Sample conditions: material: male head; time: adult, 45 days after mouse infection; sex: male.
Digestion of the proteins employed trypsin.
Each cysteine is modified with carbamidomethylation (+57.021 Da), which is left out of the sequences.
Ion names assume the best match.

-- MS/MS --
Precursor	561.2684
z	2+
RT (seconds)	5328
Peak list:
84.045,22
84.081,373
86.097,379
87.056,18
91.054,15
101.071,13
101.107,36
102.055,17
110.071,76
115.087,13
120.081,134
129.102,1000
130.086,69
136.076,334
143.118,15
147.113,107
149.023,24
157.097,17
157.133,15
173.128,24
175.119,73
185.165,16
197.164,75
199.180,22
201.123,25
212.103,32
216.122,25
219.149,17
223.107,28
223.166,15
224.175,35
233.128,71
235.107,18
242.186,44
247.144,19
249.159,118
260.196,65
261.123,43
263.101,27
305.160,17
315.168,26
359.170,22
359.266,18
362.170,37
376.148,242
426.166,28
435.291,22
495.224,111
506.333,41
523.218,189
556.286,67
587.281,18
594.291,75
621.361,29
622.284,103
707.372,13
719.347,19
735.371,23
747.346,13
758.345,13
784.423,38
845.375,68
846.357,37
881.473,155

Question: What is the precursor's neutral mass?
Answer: The calculation (m/z − 1.00728) × 2 returns 1120.522 Da.

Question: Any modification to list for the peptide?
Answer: Nope.

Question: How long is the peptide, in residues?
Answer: 9 amino acid residues.

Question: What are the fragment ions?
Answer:
86.097  L/I immonium
120.081  F immonium
136.076  Y immonium
175.119  y1
249.159  a2
305.160  y2-NH3
556.286  y4
758.345  y6
845.375  y7

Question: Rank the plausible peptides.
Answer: YISSDFSFR
Probability correct: 98%

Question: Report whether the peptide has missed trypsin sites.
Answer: Zero.

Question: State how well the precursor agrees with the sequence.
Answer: Against the calculated m/z of 561.2667, the error is +3.0 ppm.

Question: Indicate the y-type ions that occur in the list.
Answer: y1, y4, y6 and y7.

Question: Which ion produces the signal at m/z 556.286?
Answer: That peak, m/z 556.286, is y4: the last 4 residues (FSFR), charge 1+.